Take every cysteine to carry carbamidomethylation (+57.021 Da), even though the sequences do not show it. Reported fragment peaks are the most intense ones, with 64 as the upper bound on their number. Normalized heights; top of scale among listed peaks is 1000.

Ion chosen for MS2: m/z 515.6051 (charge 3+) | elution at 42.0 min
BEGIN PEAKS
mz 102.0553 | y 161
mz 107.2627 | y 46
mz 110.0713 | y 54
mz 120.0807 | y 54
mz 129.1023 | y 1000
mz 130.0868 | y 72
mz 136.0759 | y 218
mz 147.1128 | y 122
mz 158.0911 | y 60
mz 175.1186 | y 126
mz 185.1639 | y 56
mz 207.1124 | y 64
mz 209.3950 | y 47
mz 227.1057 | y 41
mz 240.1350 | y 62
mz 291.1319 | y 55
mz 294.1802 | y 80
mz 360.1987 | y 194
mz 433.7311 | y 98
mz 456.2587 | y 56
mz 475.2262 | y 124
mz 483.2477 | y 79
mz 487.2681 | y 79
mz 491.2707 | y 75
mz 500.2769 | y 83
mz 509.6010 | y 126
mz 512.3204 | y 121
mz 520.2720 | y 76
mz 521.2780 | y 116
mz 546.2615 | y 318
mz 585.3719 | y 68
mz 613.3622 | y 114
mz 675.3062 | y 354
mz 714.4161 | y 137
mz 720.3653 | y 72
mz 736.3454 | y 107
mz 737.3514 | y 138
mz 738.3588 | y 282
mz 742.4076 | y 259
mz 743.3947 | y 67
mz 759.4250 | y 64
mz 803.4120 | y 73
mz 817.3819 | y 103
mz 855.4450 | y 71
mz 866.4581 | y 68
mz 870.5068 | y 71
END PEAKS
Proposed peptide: RLLETEKEADANR - 99%
Formula: C63H109N21O24
Error: -1.3 ppm
Matched intensity: 40%
Bond coverage: 8 of 12
Source protein: Protein SCO2, mitochondrial (SCO2, P38072)
Position in protein: 102-114
Taxon: Saccharomyces cerevisiae
Residues the ladder does not order: R1-E4, A11-N12
Fragment ions:
BEGIN PEAKS
mz 102.0553 | y 161 | annotation imm(E)
mz 107.2627 | y 46 | annotation unknown
mz 110.0713 | y 54 | annotation unknown
mz 120.0807 | y 54 | annotation unknown
mz 129.1023 | y 1000 | annotation unknown
mz 130.0868 | y 72 | annotation unknown
mz 136.0759 | y 218 | annotation unknown
mz 147.1128 | y 122 | annotation unknown
mz 158.0911 | y 60 | annotation y1-NH3+
mz 175.1186 | y 126 | annotation y1+
mz 185.1639 | y 56 | annotation unknown
mz 207.1124 | y 64 | annotation unknown
mz 209.3950 | y 47 | annotation unknown
mz 227.1057 | y 41 | annotation unknown
mz 240.1350 | y 62 | annotation unknown
mz 291.1319 | y 55 | annotation unknown
mz 294.1802 | y 80 | annotation unknown
mz 360.1987 | y 194 | annotation y3+
mz 433.7311 | y 98 | annotation unknown
mz 456.2587 | y 56 | annotation unknown
mz 475.2262 | y 124 | annotation y4+
mz 483.2477 | y 79 | annotation unknown
mz 487.2681 | y 79 | annotation unknown
mz 491.2707 | y 75 | annotation b8-H2O++
mz 500.2769 | y 83 | annotation b8++
mz 509.6010 | y 126 | annotation parent-H2O+++
mz 512.3204 | y 121 | annotation b4+
mz 520.2720 | y 76 | annotation unknown
mz 521.2780 | y 116 | annotation unknown
mz 546.2615 | y 318 | annotation y5+
mz 585.3719 | y 68 | annotation a5+
mz 613.3622 | y 114 | annotation b5+
mz 675.3062 | y 354 | annotation y6+
mz 714.4161 | y 137 | annotation a6+
mz 720.3653 | y 72 | annotation unknown
mz 736.3454 | y 107 | annotation unknown
mz 737.3514 | y 138 | annotation unknown
mz 738.3588 | y 282 | annotation unknown
mz 742.4076 | y 259 | annotation b6+
mz 743.3947 | y 67 | annotation unknown
mz 759.4250 | y 64 | annotation unknown
mz 803.4120 | y 73 | annotation unknown
mz 817.3819 | y 103 | annotation unknown
mz 855.4450 | y 71 | annotation unknown
mz 866.4581 | y 68 | annotation unknown
mz 870.5068 | y 71 | annotation b7+
END PEAKS

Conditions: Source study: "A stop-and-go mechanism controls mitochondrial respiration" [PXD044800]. Source species: Saccharomyces cerevisiae. Conditions of this sample: material: mitochondria. The enzyme used for digestion was trypsin. Run on Orbitrap Exploris 480.